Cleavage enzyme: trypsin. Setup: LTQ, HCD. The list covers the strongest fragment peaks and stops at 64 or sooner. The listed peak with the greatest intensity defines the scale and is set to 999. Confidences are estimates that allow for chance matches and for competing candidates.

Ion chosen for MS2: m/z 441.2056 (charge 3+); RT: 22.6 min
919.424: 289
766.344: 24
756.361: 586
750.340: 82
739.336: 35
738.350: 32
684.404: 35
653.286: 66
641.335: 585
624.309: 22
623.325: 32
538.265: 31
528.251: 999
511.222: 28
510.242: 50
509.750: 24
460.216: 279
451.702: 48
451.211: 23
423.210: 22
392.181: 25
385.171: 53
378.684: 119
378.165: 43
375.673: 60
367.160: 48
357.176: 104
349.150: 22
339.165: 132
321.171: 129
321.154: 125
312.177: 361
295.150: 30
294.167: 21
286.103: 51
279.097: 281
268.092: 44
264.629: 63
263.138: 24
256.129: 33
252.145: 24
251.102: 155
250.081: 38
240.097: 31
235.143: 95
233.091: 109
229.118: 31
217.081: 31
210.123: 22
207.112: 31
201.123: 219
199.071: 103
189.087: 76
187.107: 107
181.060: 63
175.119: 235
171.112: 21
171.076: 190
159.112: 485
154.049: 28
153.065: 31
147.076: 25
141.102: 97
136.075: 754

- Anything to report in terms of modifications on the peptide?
  The answer is no.

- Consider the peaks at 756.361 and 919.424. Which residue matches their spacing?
  A difference of 163.063 is observed; it matches tyrosine (Y), residue mass 163.063.

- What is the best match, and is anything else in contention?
  ESSVYDISEHR 99%

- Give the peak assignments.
  136.075 [immonium Y], 159.112 [internal SV-CO], 175.119 [y1], 187.107 [internal SV], 189.087 [a2], 199.071 [b2-H2O], 201.123 [internal IS], 217.081 [b2], 229.118 [internal DI], 235.143 [internal VY-CO], 251.102 [internal YD-CO], 263.138 [internal VY], 264.629 [y4++], 279.097 [internal YD], 286.103 [b3-H2O], 294.167 [y2-H2O], 295.150 [y2-NH3], 312.177 [y2], 321.171 [y5++], 378.165 [internal VYD], 378.684 [y6++], 385.171 [b4-H2O], 392.181 [internal YDI], 423.210 [y3-H2O], 451.211 [y7-H2O++], 451.702 [y7-NH3++], 460.216 [y7++], 509.750 [y8++], 510.242 [y4-H2O], 511.222 [y4-NH3], 528.251 [y4], 623.325 [y5-H2O], 624.309 [y5-NH3], 641.335 [y5], 738.350 [y6-H2O], 739.336 [y6-NH3], 756.361 [y6], 919.424 [y7]

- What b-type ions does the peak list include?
  b2.

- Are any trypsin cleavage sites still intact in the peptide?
  Zero.

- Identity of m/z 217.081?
  m/z 217.081 is assigned as b2, that is, the first 2 residues (ES), charge 1+.